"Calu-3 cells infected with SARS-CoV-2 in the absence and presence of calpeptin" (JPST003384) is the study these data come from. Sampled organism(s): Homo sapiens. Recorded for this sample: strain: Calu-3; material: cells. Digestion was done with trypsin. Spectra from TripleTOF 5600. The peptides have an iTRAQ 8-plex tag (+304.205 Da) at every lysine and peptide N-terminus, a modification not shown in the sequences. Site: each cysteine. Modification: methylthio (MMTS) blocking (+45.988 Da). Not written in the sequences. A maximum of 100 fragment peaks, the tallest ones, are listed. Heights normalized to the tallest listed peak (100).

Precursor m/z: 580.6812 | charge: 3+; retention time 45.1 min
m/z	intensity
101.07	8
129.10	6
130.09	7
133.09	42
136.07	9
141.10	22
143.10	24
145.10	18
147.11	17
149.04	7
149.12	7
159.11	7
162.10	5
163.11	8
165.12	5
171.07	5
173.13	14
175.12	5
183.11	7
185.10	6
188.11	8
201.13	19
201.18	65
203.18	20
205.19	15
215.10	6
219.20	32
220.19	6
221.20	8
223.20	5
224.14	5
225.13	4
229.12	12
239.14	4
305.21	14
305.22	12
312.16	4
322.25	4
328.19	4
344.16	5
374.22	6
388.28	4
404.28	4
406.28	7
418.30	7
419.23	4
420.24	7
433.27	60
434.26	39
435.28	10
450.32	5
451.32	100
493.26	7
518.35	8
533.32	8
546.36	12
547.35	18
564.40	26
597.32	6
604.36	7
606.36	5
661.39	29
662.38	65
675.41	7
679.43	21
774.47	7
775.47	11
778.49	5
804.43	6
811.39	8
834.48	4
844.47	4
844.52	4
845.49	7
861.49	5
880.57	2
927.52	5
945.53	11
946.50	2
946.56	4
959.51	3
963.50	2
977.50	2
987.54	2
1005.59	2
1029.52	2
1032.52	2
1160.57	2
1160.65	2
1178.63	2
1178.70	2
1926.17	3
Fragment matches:
m/z 305.21: tag ion
m/z 433.27: b1
m/z 451.32: y1
m/z 518.35: a2
m/z 546.36: b2
m/z 564.40: y2
m/z 661.39: b3
m/z 679.43: y3
m/z 774.47: b4
m/z 778.49: y4
m/z 844.47: b5-NH3
m/z 861.49: b5
m/z 945.53: b6-NH3
Suggested sequence: QIDLSTVDLK [0.99]
Mods: only the fixed ones | Formula: C63[13C]14H134N18[15N]2O24 | Monoisotopic mass: 1739.0290 Da | Error: -4.2 ppm | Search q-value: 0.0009 | From protein: Mesencephalic astrocyte-derived neurotrophic factor (MANF, P55145) | Taxon: Homo sapiens